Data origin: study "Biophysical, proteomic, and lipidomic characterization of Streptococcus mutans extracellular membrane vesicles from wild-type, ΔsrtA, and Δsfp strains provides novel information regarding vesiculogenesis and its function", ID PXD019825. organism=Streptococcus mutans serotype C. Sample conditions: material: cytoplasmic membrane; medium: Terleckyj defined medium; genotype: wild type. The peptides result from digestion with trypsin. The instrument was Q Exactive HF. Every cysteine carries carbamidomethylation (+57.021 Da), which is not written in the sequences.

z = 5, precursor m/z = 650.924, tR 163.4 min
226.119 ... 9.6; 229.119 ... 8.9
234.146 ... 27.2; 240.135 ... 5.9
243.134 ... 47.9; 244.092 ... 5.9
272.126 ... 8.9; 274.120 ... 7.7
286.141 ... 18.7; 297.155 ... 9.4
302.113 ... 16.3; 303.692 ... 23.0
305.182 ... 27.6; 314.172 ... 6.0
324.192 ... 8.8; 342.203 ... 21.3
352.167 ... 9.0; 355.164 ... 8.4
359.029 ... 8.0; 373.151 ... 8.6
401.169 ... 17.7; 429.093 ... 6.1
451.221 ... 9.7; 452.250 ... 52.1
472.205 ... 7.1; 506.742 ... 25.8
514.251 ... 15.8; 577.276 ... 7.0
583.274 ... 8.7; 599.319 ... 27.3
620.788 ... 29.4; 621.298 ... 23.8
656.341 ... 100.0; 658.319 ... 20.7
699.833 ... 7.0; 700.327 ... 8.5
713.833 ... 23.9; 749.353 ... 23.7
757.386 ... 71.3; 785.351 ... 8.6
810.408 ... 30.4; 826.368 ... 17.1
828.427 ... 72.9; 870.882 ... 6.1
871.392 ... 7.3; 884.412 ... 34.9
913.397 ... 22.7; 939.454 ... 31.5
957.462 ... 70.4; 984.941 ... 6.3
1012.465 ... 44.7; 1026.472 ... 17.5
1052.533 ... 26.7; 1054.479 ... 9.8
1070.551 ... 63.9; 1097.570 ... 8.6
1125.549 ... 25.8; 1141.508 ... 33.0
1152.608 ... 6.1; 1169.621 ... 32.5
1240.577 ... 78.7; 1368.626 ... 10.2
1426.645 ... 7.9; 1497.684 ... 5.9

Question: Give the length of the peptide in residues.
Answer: Number of residues: 30.

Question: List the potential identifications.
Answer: VSAERDPEQIDWAADGVEIVLEATGFFASK - 99%

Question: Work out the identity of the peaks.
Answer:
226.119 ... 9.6 none; 229.119 ... 8.9 int ID
234.146 ... 27.2 y2; 240.135 ... 5.9 b3-H2O
243.134 ... 47.9 int EI; 244.092 ... 5.9 int ADG
272.126 ... 8.9 int DGV; 274.120 ... 7.7 int DW-CO
286.141 ... 18.7 int GVE; 297.155 ... 9.4 none
302.113 ... 16.3 int DW; 303.692 ... 23.0 none
305.182 ... 27.6 y3; 314.172 ... 6.0 int LEA
324.192 ... 8.8 int VEI-H2O; 342.203 ... 21.3 int VEI
352.167 ... 9.0 int GFF; 355.164 ... 8.4 int PEQ
359.029 ... 8.0 none; 373.151 ... 8.6 int DWA
401.169 ... 17.7 int DGVE; 429.093 ... 6.1 none
451.221 ... 9.7 none; 452.250 ... 52.1 y4
472.205 ... 7.1 none; 506.742 ... 25.8 b9 2+
514.251 ... 15.8 none; 577.276 ... 7.0 none
583.274 ... 8.7 int PEQID; 599.319 ... 27.3 y5
620.788 ... 29.4 b11 2+; 621.298 ... 23.8 none
656.341 ... 100.0 y6; 658.319 ... 20.7 b6
699.833 ... 7.0 none; 700.327 ... 8.5 none
713.833 ... 23.9 b12 2+; 749.353 ... 23.7 b13 2+
757.386 ... 71.3 y7; 785.351 ... 8.6 none
810.408 ... 30.4 y8-H2O; 826.368 ... 17.1 none
828.427 ... 72.9 y8; 870.882 ... 6.1 b16 2+
871.392 ... 7.3 none; 884.412 ... 34.9 b8
913.397 ... 22.7 none; 939.454 ... 31.5 y9-H2O
957.462 ... 70.4 y9; 984.941 ... 6.3 b18 2+
1012.465 ... 44.7 b9; 1026.472 ... 17.5 none
1052.533 ... 26.7 y10-H2O; 1054.479 ... 9.8 none
1070.551 ... 63.9 y10; 1097.570 ... 8.6 none
1125.549 ... 25.8 b10; 1141.508 ... 33.0 none
1152.608 ... 6.1 y11-NH3; 1169.621 ... 32.5 y11
1240.577 ... 78.7 b11; 1368.626 ... 10.2 none
1426.645 ... 7.9 b12; 1497.684 ... 5.9 b13

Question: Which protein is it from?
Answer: Glyceraldehyde-3-phosphate dehydrogenase (gapC, Q8DVV3), residues 74 to 103.